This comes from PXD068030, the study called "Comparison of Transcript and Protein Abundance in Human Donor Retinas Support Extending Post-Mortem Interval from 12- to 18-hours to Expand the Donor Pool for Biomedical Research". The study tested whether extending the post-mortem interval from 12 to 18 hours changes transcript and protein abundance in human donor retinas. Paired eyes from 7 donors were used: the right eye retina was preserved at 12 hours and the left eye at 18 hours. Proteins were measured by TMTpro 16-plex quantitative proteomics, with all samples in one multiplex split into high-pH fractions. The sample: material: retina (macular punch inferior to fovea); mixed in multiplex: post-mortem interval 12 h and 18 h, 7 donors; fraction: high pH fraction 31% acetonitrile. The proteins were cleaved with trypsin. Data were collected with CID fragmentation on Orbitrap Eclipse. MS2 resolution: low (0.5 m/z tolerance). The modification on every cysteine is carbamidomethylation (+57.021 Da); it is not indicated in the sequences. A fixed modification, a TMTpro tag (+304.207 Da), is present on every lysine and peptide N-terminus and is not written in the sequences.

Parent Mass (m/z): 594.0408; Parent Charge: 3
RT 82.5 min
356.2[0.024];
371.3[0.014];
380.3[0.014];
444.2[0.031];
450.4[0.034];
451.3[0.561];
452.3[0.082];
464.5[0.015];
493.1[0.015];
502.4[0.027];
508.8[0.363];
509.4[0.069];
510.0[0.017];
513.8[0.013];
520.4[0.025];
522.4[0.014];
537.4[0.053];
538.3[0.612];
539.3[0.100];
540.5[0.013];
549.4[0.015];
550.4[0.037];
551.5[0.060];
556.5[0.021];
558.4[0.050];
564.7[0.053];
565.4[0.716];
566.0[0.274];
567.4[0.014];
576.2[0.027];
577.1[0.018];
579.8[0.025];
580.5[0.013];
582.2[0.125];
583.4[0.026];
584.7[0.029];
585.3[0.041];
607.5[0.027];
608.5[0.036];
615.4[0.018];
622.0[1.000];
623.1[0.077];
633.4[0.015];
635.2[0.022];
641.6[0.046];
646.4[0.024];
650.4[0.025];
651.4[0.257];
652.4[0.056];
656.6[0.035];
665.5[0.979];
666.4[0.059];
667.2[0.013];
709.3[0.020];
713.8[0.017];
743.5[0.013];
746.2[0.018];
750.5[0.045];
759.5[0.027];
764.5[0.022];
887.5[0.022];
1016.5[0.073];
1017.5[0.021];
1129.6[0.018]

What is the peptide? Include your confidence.
1. VIELQEIISK - 99%

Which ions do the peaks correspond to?
b5++ = 444.2, y1 = 451.3, y1 isotope = 452.3, b6++ = 508.8, y2-H2O = 520.4, y2 = 538.3, y2 isotope = 539.3, b7++ = 565.4, b8++ = 622.0, b3 = 646.4, y3 = 651.4, y3 isotope = 652.4, b9++ = 665.5, b4 = 759.5, y4 = 764.5, b5 = 887.5, b6 = 1016.5, b6 isotope = 1017.5

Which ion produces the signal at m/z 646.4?
You are looking at b3 at m/z 646.4, which corresponds to the first 3 residues (VIE), charge 1+.